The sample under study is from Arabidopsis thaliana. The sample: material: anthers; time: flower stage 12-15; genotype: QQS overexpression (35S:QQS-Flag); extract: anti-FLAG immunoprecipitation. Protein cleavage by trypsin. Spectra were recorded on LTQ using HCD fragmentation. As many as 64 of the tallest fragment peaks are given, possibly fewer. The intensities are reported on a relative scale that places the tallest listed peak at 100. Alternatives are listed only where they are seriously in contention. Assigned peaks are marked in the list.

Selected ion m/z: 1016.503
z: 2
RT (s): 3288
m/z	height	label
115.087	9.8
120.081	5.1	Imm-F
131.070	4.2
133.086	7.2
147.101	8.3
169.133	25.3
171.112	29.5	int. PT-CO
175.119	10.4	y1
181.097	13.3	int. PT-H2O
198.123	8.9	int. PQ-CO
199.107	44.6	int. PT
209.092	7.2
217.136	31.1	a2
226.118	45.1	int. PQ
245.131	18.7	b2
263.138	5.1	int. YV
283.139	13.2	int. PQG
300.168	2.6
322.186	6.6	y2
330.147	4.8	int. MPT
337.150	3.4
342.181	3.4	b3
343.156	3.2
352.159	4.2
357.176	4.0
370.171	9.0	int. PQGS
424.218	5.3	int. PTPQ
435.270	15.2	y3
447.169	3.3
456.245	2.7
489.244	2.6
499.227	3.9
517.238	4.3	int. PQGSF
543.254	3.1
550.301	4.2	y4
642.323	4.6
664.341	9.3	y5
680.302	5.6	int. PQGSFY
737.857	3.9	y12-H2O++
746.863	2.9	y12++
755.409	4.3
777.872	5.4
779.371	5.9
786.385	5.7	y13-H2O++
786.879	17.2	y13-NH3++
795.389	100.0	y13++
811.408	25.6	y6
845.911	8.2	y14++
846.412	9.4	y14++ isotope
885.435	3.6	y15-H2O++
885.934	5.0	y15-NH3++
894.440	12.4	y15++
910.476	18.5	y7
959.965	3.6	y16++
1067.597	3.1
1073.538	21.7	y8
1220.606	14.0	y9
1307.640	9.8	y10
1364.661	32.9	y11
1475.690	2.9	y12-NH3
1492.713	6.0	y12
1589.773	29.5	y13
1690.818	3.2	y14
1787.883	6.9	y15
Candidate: LMPTPQGSFYVFNDIFR - almost certain
Theoretical neutral mass: 2030.9924 Da
Intensity explained: 84%
Cleavages seen: 16 of 16
Neutral mass: 2030.991 Da
Specificity: one end was not made by the enzyme